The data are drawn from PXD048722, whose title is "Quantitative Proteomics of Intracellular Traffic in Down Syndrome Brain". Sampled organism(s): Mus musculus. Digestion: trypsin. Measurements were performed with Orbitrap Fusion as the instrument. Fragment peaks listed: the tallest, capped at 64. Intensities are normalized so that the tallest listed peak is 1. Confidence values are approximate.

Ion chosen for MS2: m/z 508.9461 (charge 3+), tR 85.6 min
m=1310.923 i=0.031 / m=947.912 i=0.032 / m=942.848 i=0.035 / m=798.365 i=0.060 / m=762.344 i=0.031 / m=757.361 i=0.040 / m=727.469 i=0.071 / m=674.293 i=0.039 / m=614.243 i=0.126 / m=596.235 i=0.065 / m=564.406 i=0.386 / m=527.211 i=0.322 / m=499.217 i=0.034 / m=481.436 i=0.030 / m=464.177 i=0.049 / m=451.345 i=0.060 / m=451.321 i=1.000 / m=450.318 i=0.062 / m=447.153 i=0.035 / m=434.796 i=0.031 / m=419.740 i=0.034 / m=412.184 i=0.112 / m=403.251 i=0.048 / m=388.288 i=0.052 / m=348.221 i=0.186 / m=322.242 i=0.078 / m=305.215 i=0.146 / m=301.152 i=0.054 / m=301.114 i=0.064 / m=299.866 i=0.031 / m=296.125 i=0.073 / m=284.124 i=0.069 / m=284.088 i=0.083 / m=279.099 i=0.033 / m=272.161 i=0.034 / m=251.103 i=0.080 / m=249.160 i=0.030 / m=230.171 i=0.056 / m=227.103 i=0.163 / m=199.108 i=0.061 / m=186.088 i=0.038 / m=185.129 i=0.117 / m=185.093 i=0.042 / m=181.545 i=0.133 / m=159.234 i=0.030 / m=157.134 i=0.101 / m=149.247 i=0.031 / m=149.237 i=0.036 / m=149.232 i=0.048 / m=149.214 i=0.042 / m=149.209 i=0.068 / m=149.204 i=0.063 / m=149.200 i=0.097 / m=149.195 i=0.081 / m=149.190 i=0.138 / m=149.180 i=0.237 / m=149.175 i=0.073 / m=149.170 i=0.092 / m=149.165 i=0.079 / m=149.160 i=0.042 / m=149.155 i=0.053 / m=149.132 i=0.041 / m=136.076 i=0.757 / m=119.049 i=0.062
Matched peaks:
- y1+ +K(+304.21), 451.321
- y2+ +L, 564.406
- y3+ +Y, 727.469
- b2+ +IA, 185.129
- b3+ +S, 272.161
- b8+, 798.365
- a2+, 157.134
- internal PEG, 284.124
- internal GQD, 301.114
- internal PEGQ, 412.184
- internal GQDY, 464.177
- internal PEGQD, 527.211
- imm Y, 136.076
- intact tag, 305.215
Proposed peptide: IASPEGQDYLK(+304.21)
Assignment confidence: 0.99
Modifications: a TMTpro tag on K11 | Formula: C62[13C]7H110N14[15N]2O22 | Error: +0.6 ppm | Cleavages seen: 5 of 10 | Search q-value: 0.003 | Taxon: Mus musculus